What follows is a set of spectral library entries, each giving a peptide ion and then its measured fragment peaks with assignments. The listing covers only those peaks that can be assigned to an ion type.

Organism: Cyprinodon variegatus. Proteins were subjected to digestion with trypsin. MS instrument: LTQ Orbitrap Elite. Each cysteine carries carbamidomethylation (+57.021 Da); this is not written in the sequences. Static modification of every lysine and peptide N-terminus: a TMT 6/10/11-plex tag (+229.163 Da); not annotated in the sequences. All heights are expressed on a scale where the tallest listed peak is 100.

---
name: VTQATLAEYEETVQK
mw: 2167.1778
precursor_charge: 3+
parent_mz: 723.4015
mz: [101.071, 102.055, 136.076, 215.139, 230.170, 231.098, 259.093, 265.118, 293.113, 301.243, 329.239, 376.276, 430.286, 487.310, 504.335, 558.344, 603.400, 629.384, 712.419, 730.430, 833.485, 843.510, 914.549, 1043.587]
rel_int: [5, 15, 46, 6, 64, 5, 6, 19, 10, 6, 5, 47, 10, 8, 37, 16, 19, 40, 40, 100, 9, 18, 25, 34]
ion: ["Imm-Q", "Imm-E", "Imm-Y", "internal TL", "cleaved tag", "internal ET", "internal EE", "internal EY-CO", "internal EY", "a1", "b1", "y1", "b2", "y2-NH3", "y2", "b3", "y3", "b4", "b5-H2O", "b5", "y5", "b6", "b7", "b8"]
Match probability: 0.99